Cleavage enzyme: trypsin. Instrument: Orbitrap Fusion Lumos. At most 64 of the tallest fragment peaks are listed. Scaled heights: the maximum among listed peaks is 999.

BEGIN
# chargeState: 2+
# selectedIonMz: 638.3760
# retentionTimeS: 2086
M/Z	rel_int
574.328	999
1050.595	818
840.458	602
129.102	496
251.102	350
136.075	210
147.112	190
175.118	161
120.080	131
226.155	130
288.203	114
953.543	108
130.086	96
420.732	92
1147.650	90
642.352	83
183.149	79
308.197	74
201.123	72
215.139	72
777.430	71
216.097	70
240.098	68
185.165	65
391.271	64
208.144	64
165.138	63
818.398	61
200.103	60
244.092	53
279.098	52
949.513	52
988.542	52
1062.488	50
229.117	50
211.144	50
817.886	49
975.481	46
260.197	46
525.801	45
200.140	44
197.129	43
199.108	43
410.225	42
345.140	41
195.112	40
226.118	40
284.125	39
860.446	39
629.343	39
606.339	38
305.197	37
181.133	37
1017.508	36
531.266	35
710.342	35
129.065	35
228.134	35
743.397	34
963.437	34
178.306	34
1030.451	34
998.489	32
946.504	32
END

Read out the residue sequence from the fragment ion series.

The neutral mass of the precursor (m/z 638.3760, 2+) is 1274.737 Da.

y ladder from the C-terminus, baseline water + proton = 19.018:
y1 175.118: +156.100 = R
y2 288.203: +113.085 = L/I
y(n) 642.352: +354.149 = a gap, left open
y(n) 743.397: +101.045 = T
y(n) 840.458: +97.061 = P
y(n) 953.543: +113.085 = L/I
y(n) 1050.595: +97.052 = P
y(n) 1147.650: +97.055 = P
Delta (MH+ - last y): 128.09 = K

We read the b series from the N-terminus, starting from a proton (1.007):
b2 226.155: +225.148 = maybe K + P; order not shown
b(n) 988.542: +762.387 = a gap, left open
From the last b ion up to MH+ less water: 269.19 = maybe L/I + R; order not shown

These steps get as far as KPPLPT[354.149]LR, leaving the gaps open. L stands for leucine or isoleucine, which have the same mass.

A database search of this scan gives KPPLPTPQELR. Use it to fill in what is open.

The gap of 354.149 is PQE, calculated 354.154.
The whole peptide comes to 1274.735 Da, against 1274.737 measured.

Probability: 99%
Matched peaks:
175.12,y1
183.15,internal PL-CO
195.11,internal PP
199.11,internal PT
208.14,b2-H2O
211.14,internal PL
226.12,internal PQ
226.16,b2
288.20,y2
305.20,b3-H2O
308.20,internal PPL
420.73,y7++
525.80,y9++
574.33,y10++
642.35,y5
743.40,y6
840.46,y7
953.54,y8
988.54,b9
1050.60,y9
1147.65,y10